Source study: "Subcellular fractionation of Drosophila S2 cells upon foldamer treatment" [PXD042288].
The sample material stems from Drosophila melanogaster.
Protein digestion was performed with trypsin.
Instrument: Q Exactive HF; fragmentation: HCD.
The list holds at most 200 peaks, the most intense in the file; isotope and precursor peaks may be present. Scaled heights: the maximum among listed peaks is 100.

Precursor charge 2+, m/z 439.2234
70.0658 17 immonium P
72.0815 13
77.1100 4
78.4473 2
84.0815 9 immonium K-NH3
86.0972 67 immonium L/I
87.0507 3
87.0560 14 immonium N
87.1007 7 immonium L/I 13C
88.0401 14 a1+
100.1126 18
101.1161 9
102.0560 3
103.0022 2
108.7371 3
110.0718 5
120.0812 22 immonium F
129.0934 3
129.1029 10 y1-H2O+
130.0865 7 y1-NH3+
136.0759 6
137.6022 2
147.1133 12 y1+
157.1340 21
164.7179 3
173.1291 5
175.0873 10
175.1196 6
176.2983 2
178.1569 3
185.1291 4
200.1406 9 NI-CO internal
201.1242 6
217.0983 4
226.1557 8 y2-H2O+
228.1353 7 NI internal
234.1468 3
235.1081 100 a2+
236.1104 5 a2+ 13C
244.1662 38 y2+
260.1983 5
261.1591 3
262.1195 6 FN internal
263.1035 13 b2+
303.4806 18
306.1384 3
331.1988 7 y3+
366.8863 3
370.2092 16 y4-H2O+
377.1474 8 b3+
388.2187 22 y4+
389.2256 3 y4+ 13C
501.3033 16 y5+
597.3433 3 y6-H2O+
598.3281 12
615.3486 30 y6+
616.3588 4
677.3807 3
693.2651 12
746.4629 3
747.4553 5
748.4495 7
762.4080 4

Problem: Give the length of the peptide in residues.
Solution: It contains 8 residues.

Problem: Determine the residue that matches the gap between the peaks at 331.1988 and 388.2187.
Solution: The residue mass of glycine (G) is 57.0215, which matches the gap of 57.0199.

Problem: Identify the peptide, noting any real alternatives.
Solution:
- DFNIGSPK - 99%

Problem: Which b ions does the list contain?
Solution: b2 and b3.